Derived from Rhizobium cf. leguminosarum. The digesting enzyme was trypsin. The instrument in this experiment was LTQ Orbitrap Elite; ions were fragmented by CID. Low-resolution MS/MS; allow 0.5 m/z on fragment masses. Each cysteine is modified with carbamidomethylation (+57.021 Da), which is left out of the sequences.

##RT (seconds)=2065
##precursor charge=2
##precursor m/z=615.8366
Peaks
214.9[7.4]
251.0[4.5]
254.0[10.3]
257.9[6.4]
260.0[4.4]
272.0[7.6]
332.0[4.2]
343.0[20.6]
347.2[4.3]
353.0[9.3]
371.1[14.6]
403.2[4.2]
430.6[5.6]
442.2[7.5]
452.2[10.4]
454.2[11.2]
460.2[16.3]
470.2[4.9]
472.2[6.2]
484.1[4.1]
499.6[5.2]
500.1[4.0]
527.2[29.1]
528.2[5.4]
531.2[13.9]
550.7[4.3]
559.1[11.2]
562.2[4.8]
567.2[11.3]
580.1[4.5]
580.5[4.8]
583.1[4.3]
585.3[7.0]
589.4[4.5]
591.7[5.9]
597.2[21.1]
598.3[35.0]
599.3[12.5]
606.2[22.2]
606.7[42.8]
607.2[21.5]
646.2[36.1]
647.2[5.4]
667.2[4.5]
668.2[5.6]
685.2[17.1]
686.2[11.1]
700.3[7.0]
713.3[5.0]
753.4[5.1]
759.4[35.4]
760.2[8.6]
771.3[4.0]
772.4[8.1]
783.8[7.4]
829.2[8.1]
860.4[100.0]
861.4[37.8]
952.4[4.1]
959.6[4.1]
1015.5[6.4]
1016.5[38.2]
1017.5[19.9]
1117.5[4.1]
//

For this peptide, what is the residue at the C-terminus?
It is lysine (K).

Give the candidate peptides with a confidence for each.
ITGISIDAGANAK (prob. 99%)

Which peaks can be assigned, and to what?
332.0 → y3
403.2 → y4
460.2 → y5
531.2 → y6
646.2 → y7
759.4 → y8
959.6 → y10
1016.5 → y11
1117.5 → y12
559.1 → y12^2+
272.0 → b3
472.2 → b5
585.3 → b6
700.3 → b7
771.3 → b8
442.2 → y5-H2O
371.1 → y8-H2O^2+
254.0 → b3-H2O
454.2 → b5-H2O
567.2 → b6-H2O
753.4 → b8-H2O
606.7 → precursor-H2O^2+
647.2 → y7 iso1
760.2 → y8 iso1
1017.5 → y11 iso1